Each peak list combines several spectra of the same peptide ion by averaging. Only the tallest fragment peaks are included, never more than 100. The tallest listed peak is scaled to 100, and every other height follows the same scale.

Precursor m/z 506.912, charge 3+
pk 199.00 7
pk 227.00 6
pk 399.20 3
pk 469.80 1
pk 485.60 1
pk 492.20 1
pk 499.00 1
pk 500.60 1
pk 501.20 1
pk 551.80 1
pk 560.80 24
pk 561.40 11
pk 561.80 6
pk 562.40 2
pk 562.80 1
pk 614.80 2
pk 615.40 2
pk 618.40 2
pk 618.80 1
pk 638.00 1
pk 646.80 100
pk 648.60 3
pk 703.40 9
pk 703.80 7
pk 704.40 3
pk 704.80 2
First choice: ILGDPSADDM[Oxidation]ANKR (90%)
Modifications: oxidation on M10; Calculated mass: 1517.7144 Da; Explained intensity: 69%
Identified fragments: {"227.00": "b(2)", "560.80": "y(10)++", "646.80": "y(12)++", "703.40": "y(13)++"}

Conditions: Material from Danio rerio was analysed. Peptides were fragmented with CID. MS2 resolution: low (0.5 m/z tolerance).